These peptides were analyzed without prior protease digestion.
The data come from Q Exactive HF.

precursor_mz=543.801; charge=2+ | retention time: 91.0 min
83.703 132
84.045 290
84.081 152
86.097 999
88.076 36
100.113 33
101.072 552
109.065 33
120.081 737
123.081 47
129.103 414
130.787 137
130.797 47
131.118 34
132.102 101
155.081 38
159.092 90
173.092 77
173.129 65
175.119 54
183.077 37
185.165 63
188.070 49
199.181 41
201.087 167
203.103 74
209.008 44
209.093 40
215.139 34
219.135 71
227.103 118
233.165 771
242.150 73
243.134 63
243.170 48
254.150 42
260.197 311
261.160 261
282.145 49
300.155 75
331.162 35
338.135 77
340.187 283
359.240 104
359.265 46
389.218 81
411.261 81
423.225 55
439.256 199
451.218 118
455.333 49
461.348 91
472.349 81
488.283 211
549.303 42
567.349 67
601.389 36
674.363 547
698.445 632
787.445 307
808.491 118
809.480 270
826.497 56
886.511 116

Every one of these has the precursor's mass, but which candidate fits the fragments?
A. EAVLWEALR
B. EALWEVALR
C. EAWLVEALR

It is A, EAVLWEALR. Count of matched b and y ions: 8 for A, 4 for B and 5 for C.

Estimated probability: 99%
Peak assignments:
m/z 84.05: E-H2O immonium
m/z 86.10: L/I immonium
m/z 159.09: W immonium
m/z 173.09: a2
m/z 175.12: y1
m/z 183.08: b2-H2O
m/z 201.09: b2
m/z 282.15: b3-H2O
m/z 300.16: b3
m/z 359.24: y3
m/z 488.28: y4
m/z 674.36: y5
m/z 787.45: y6
m/z 886.51: y7
Likely interfering peptide: FLQPELVKL, charge 2, m/z 543.83; its peaks: y1 132.10, y2 260.20, b2 261.16, y3 359.27, b3 389.22, y4 472.35, y5 601.39, y6 698.45